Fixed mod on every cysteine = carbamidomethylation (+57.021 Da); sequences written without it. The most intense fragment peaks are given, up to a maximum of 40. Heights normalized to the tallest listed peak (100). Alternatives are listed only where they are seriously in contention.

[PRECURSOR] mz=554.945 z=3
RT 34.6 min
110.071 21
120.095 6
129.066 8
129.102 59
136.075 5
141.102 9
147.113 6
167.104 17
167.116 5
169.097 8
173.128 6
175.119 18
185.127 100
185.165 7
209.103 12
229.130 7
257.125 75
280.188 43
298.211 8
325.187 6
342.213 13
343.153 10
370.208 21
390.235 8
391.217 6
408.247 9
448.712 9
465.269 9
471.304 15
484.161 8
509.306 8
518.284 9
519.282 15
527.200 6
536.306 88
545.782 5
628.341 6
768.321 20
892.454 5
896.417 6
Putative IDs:
- PAAADTVQDAHDPAKR	0.45
Annotated peaks: imm H (110.071), a2 (141.102), b2 (169.097), y1 (175.119), y4 (471.304)

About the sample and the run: Digestion: trypsin. Instrument used: Orbitrap Exploris 480. Fragmentation used: HCD.